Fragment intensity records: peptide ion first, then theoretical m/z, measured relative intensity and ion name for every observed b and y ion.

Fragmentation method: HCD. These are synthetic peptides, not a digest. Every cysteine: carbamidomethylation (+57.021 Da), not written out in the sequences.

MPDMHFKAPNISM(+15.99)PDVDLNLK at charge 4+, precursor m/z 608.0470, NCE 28
* [147.113, 6.4] [y1]
* [260.197, 5.2] [y2]
* [344.127, 3.2] [b3]
* [351.213, 1.6] [y6^2+]
* [374.240, 7.4] [y3]
* [457.253, 44.8] [y8^2+]
* [487.324, 16.7] [y4]
* [506.230, 2.8] [b13^3+]
* [530.771, 5.6] [y9^2+]
* [576.923, 4.9] [b15^3+]
* [585.265, 9.7] [b10^2+]
* [602.351, 39.3] [y5]
* [612.227, 2.8] [b5]
* [641.807, 12.6] [b11^2+]
* [685.323, 19.8] [b12^2+]
* [701.419, 42.7] [y6]
* [734.362, 2.7] [y19^3+]
* [758.841, 30.2] [b13^2+]
* [766.713, 4.8] [y20^3+]
* [816.446, 13.9] [y7]
* [864.881, 9.7] [b15^2+]
* [913.499, 100.0] [y8]
* [1060.534, 2.6] [y9]

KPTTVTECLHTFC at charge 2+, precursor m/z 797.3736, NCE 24
* [179.048, 38.5] [y1]
* [226.155, 39.6] [b2]
* [326.117, 28.0] [y2]
* [327.203, 4.5] [b3]
* [427.165, 30.6] [y3]
* [428.250, 7.3] [b4]
* [527.319, 23.5] [b5]
* [564.224, 24.3] [y4]
* [584.295, 46.2] [b10^2+]
* [628.366, 5.9] [b6]
* [634.819, 97.1] [b11^2+]
* [708.353, 100.0] [b12^2+]
* [733.326, 51.7] [y12^2+]
* [757.409, 11.5] [b7]
* [837.338, 13.4] [y6]
* [917.440, 7.2] [b8]
* [966.381, 9.8] [y7]
* [1030.524, 26.0] [b9]
* [1067.428, 34.4] [y8]
* [1166.497, 10.7] [y9]
* [1167.583, 32.1] [b10]
* [1267.545, 8.0] [y10]
* [1268.630, 21.9] [b11]
* [1368.592, 17.5] [y11]
* [1415.699, 4.2] [b12]
* [1465.645, 17.8] [y12]

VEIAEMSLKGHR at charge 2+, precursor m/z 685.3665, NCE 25
* [175.119, 29.0] [y1]
* [229.118, 65.8] [b2]
* [342.202, 29.2] [b3]
* [369.199, 41.5] [y3]
* [413.239, 11.1] [b4]
* [497.294, 21.8] [y4]
* [514.769, 34.0] [y9^2+]
* [571.311, 100.0] [y10^2+]
* [610.378, 8.8] [y5]
* [635.832, 40.9] [y11^2+]
* [673.323, 11.5] [b6]
* [697.410, 38.5] [y6]
* [828.451, 47.2] [y7]
* [957.493, 41.2] [y8]
* [1028.531, 50.1] [y9]
* [1141.615, 20.0] [y10]
* [1195.614, 17.3] [b11]